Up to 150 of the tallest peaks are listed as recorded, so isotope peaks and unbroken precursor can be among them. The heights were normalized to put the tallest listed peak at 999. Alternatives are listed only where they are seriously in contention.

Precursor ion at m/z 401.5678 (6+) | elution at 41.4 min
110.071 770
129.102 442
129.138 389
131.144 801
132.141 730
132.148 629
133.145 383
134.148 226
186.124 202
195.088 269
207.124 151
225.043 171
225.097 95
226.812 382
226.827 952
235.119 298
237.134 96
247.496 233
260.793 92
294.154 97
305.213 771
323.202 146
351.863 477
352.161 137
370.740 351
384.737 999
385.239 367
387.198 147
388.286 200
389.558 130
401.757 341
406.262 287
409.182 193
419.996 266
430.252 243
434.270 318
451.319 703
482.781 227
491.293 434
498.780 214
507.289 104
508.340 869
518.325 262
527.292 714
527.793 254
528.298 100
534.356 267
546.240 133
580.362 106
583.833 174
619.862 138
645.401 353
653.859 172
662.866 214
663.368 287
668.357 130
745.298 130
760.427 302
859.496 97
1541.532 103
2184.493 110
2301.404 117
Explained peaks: 451.32 = y1 +K(+304.21), 508.34 = y2 +G, 645.40 = y3 +H, 323.20 = y3^2+, 760.43 = y4 +D, 859.50 = y5 +V, 430.25 = y5^2+, 498.78 = y6^2+ +H, 527.29 = y7^2+ +G, 351.86 = y7^3+, 583.83 = y8^2+ +I, 389.56 = y8^3+, 662.87 = y10^2+ +GT, 534.36 = b2 +TK(+304.21), 384.74 = b4^2+ +PH, 434.27 = b5^2+ +V, 491.29 = b6^2+ +N, 619.86 = b9^2+ +VGT, 653.86 = y10-H2O^2+, 482.78 = b6-NH3^2+, 195.09 = int(GH), 207.12 = int(PH-CO), 235.12 = int(PH), 237.13 = int(HV), 294.15 = int(GHV), 352.16 = int(HVD), 409.18 = int(GHVD), 110.07 = imm H, 305.21 = intact tag, 129.14 = reporter, 131.14 = reporter, 132.14 = reporter, 132.15 = reporter, 133.15 = reporter, 134.15 = reporter, 385.24 = b4^2+ 13C, 527.79 = y7^2+ 13C, 528.30 = y7^2+ 13C2, 663.37 = y10^2+ 13C
Best match: TK(+304.21)PHVNVGTIGHVDHGK(+304.21), 99%
Molecular formula: C94[13C]14H176N28[15N]4O29; Theoretical neutral mass: 2403.3632 Da; Error: -0.0 ppm; Share of listed intensity explained: 73%; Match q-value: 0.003; Observed mass: 2403.363 Da; Residues whose order the peaks leave open: T1-K2, P3-H4, G8-T9

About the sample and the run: The proteins were cleaved with trypsin. Measurements were performed with Orbitrap Fusion Lumos as the instrument.